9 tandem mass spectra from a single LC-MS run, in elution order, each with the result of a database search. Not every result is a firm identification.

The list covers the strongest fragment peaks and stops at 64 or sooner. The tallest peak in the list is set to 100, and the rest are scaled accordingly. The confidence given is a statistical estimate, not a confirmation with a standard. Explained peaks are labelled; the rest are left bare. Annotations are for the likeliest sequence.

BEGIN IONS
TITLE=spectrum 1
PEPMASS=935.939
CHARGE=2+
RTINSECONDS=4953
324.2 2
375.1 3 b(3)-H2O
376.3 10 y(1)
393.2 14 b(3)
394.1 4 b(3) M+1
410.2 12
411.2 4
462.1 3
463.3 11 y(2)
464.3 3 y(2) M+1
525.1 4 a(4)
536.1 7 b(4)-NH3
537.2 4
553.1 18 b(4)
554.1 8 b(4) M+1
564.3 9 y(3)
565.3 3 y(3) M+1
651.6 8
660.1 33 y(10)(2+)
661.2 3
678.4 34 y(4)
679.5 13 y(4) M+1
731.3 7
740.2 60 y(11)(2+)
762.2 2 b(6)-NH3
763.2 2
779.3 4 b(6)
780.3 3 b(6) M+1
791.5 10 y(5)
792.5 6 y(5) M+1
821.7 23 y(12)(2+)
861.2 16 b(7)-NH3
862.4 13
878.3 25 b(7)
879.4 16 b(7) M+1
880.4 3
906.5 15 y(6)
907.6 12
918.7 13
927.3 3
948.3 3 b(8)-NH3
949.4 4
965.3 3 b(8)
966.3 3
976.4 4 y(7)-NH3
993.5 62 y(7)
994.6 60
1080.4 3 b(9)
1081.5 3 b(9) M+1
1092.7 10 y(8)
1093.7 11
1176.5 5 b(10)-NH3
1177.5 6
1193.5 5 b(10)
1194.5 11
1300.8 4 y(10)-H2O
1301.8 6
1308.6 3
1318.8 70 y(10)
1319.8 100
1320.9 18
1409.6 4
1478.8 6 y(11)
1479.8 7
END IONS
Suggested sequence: DNYC(+57.02)PEVSDINTSK(+229.16)
Match probability: 0.99
Competing matches: none
Backbone bonds with an ion: 11 of 13; Protein: 40S ribosomal protein S17-B (PAPYR_7054, A0ABQ8UDV4); Location: 284-297; Order taken from the database: D1-N2, P5-E6

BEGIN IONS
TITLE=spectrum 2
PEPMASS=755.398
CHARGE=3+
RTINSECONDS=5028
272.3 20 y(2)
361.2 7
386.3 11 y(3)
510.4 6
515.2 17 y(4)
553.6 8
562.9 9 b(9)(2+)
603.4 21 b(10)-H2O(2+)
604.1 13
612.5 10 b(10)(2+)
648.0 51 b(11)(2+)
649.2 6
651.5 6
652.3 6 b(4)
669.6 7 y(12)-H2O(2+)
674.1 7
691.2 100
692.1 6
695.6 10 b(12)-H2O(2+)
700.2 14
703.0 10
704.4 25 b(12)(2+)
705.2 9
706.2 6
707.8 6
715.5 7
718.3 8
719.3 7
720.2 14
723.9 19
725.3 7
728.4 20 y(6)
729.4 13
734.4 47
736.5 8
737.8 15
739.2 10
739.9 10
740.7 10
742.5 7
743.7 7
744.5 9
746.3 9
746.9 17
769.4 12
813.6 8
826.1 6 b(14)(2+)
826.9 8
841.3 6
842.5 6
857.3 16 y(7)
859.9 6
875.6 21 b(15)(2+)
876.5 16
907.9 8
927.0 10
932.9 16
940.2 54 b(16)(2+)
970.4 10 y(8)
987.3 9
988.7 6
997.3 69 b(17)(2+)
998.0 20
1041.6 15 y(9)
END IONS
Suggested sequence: (+229.16)-HGIN(+0.98)GVTQSVAIENVENPR
Match probability: 0.75
Competing matches: (+229.16)-HGINGVTQ(+0.98)SVAIENVENPR (0.15)
The fragments leave the site open.
Protein: Oxidoreductase (PAPYR_10855, A0ABQ8U529); Location: 196-214

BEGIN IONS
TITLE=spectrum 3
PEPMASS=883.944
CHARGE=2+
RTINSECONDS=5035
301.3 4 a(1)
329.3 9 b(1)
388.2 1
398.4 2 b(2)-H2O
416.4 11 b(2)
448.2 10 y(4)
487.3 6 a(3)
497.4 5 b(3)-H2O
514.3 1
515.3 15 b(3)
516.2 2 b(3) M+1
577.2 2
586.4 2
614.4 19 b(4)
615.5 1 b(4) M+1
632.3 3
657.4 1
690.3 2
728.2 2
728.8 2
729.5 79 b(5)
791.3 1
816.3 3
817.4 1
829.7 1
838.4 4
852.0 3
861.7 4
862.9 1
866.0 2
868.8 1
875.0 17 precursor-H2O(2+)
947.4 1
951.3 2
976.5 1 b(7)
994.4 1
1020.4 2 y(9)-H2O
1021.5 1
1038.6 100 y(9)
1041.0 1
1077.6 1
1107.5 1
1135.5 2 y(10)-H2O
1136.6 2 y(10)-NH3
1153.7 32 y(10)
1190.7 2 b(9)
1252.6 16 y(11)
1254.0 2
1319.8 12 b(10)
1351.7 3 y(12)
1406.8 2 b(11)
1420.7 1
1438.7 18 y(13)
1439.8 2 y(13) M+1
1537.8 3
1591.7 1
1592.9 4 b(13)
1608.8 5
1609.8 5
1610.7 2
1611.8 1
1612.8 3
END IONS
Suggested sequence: (+229.16)-VSVVN(+0.98)SC(+57.02)TLESGER
Match probability: 0.99
Competing matches: none
Backbone bonds with an ion: 10 of 13; Protein: Membrane protein (PAPYR_5999, A0ABQ8ULF5); Location: 162-175; Order taken from the database: S6-C7, T8-L9, G12-E13

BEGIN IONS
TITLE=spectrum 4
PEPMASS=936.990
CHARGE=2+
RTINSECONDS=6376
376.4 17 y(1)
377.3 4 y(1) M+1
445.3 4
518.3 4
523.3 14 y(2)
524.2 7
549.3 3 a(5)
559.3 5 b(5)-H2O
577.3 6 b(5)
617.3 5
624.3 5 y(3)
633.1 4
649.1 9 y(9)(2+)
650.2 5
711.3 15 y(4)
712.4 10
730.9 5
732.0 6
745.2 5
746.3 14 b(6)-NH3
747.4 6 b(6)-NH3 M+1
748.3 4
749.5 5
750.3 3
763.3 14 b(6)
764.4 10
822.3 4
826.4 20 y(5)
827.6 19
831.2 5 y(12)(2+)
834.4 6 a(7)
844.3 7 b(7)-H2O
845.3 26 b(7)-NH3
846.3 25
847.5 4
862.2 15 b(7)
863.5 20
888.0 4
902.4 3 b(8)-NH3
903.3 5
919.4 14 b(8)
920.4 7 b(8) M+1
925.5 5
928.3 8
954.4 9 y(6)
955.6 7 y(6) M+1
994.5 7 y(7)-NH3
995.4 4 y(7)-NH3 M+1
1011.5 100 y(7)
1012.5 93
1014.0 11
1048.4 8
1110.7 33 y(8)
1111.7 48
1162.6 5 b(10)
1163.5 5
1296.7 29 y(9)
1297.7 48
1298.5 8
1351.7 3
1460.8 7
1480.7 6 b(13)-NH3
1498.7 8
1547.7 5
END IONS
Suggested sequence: VLNSYWVGQDSTFK(+229.16)
Match probability: 0.99
Competing matches: none
Backbone bonds with an ion: 10 of 13; Protein: Ribosomal protein L15 (PAPYR_7334, A0ABQ8UDB3); Location: 113-126; Order taken from the database: V1-L2, N3-Y5

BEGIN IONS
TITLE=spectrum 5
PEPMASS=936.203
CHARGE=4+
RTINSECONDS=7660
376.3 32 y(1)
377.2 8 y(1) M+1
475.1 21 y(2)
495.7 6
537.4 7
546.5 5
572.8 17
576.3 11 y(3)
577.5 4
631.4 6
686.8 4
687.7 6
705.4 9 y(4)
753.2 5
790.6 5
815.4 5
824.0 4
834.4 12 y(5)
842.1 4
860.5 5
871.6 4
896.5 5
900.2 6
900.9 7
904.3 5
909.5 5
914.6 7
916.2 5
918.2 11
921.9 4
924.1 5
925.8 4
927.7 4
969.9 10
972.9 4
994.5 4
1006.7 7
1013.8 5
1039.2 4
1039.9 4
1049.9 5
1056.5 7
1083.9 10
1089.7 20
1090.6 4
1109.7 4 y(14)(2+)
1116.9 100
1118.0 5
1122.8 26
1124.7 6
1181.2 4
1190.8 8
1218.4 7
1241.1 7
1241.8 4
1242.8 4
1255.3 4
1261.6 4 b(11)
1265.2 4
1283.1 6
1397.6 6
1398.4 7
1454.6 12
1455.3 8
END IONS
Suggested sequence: (+229.16)-TASGEDAETAVTC(+57.02)EFDYK(+229.16)EDDIEETVK(+229.16) picked at isotope +2
Match probability: 0.90
Competing matches: none
Backbone bonds with an ion: 7 of 26; Protein: Alpha/beta-glucosidase agdc (PAPYR_7797, A0ABQ8UG69); Location: 273-299; Order taken from the database: T1-V11, T12-C13, E14-I22

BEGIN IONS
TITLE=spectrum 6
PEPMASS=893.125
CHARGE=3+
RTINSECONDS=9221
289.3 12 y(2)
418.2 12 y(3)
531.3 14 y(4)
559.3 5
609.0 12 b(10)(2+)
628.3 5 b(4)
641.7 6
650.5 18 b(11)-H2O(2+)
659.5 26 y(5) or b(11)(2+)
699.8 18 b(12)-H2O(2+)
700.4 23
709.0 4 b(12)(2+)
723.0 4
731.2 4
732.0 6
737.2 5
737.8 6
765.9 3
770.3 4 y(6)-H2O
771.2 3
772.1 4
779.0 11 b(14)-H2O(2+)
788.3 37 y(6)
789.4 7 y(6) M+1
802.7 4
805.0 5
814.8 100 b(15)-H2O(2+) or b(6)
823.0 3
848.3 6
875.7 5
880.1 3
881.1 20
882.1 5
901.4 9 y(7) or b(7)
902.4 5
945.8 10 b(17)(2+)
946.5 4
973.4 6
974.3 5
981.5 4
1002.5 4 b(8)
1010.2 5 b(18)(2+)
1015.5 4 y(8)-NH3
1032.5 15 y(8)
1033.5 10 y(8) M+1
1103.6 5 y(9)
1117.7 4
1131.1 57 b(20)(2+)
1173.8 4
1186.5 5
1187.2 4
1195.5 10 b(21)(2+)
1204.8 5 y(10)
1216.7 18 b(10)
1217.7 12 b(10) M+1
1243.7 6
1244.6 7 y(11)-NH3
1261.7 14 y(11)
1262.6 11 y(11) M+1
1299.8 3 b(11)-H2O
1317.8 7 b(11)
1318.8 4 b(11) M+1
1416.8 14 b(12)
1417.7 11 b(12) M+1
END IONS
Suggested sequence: (+229.16)-VDALGESTDVTVGTAMLQ(+0.98)QLENR
Match probability: 0.75
Competing matches: (+229.16)-VDALGESTDVTVGTAMLQQ(+0.98)LENR (0.25)
The fragments leave the site open.
Protein: Nucleolar protein 58 (PAPYR_4660, A0ABQ8URK7); Location: 366-388

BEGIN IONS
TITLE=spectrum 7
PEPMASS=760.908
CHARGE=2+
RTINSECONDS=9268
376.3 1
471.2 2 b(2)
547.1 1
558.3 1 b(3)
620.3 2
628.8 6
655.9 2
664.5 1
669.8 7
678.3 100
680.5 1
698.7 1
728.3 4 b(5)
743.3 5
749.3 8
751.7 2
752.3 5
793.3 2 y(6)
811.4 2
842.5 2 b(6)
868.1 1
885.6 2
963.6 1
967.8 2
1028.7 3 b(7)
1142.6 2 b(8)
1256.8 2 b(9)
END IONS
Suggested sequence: (+229.16)-QLSGLNWNNVF
Match probability: 0.90
Competing matches: none
Backbone bonds with an ion: 7 of 10; Termini: one end was not made by the enzyme; Order taken from the database: Q1-L2, G4-L5, V10-F11

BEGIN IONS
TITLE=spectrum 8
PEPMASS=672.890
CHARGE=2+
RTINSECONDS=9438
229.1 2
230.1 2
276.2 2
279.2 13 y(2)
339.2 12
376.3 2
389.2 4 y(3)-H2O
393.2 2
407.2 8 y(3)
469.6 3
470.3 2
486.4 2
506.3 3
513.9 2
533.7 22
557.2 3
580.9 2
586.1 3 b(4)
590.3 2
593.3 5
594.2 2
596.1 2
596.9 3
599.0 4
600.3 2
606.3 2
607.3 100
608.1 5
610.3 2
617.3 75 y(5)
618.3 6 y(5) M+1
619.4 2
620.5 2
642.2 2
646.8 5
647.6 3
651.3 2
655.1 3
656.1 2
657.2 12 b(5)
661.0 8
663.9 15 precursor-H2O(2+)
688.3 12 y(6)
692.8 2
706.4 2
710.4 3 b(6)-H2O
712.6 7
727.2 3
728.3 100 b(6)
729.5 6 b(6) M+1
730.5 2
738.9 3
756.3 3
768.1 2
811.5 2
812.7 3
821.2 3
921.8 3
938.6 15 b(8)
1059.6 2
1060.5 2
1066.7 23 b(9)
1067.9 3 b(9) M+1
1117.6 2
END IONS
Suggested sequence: (+229.16)-IGDAAAPIQFL
Match probability: 0.99
Competing matches: none
Backbone bonds with an ion: 5 of 10; Protein: Thiol-disulfide oxidoreductase ResA (PAPYR_5178, A0ABQ8UI44); Location: 8-18; Termini: one end was not made by the enzyme; Order taken from the database: I1-A4, P7-I8, F10-L11

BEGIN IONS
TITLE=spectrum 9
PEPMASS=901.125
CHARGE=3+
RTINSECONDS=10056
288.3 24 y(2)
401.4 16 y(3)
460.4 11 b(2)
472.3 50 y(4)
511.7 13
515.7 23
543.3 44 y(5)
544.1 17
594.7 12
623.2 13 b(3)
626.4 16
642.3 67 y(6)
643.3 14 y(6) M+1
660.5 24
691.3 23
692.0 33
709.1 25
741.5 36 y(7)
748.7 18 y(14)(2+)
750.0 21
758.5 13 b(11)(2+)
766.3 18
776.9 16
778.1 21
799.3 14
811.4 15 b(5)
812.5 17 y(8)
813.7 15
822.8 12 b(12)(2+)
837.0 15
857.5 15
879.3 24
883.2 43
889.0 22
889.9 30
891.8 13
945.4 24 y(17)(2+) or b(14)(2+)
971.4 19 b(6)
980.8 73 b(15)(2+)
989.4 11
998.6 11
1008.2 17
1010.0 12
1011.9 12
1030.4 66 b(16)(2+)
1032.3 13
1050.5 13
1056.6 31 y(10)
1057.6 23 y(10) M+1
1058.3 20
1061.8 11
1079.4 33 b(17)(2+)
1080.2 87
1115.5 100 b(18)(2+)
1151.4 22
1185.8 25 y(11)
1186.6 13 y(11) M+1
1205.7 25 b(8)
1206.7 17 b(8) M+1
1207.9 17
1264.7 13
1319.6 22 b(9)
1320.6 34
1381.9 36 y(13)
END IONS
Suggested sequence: (+229.16)-MVYSTC(+57.02)SFNPVEDEAVVAALLR picked at isotope +1
Match probability: 0.95
Competing matches: none
Backbone bonds with an ion: 15 of 21; Protein: protein-tyrosine-phosphatase (PAPYR_3246, A0ABQ8UN49); Location: 931-952; Order taken from the database: M1-V2, S4-T5, S7-F8, P10-V11, D13-E14, L21-R22

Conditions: The sample was prepared from Paratrimastix pyriformis. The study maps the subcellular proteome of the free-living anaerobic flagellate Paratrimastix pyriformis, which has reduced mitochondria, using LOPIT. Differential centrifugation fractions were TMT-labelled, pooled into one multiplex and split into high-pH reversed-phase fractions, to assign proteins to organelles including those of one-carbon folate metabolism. Sample details: material: cells; tmt channels: differential centrifugation subcellular fractions (LOPIT). The digesting enzyme was trypsin. Fragmentation: CID; instrument: Orbitrap Fusion. MS2 resolution: low (0.5 m/z tolerance).